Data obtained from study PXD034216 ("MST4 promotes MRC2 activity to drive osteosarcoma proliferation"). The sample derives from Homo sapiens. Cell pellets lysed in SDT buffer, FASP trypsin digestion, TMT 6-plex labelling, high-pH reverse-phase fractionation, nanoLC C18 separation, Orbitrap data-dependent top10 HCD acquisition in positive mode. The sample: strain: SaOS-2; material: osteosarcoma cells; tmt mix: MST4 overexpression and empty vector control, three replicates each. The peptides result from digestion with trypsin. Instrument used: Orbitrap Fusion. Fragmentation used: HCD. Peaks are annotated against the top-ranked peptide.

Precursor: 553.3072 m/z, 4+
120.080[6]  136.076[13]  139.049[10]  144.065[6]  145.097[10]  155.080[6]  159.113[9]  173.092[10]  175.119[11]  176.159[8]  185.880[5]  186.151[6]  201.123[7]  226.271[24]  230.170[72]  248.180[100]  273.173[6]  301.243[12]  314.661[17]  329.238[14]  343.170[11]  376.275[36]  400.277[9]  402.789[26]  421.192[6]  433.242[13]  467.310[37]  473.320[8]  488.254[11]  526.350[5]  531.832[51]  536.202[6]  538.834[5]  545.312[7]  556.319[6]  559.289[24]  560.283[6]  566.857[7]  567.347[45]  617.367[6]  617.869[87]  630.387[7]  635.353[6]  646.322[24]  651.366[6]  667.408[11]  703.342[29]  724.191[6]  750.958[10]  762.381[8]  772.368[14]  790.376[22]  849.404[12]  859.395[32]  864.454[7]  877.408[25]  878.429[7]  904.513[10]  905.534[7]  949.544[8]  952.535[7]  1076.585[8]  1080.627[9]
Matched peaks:
145.097	int TA-CO
155.080	int TA-H2O
173.092	int TA
201.123	int VT
230.170	whole tag
376.275	y1
402.789	y3^2+
467.310	y4^2+
488.254	b2
531.832	y5^2+
559.289	b3
567.347	y6^2+
617.869	y7^2+
646.322	b4
667.408	y8^2+
703.342	b5
762.381	a6
772.368	b6-H2O
790.376	b6
859.395	b7-H2O
877.408	b7
First choice: [+229.1629]-EEASGSSVTAEEAK[+229.1629]K[+229.1629] [99%]
Elemental formula: C85[13C]12H163N20[15N]3O34
Monoisotopic mass: 2209.2046 Da
Mass error: -2.2 ppm
Matched intensity: 56%
Bond coverage: 12 of 14
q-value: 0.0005
Source protein: X-ray repair cross-complementing protein 5 (XRCC5, P13010)
Protein positions: 689-703
Protein's organism: Homo sapiens
Order not shown by the fragments: E1-E2, A13-K14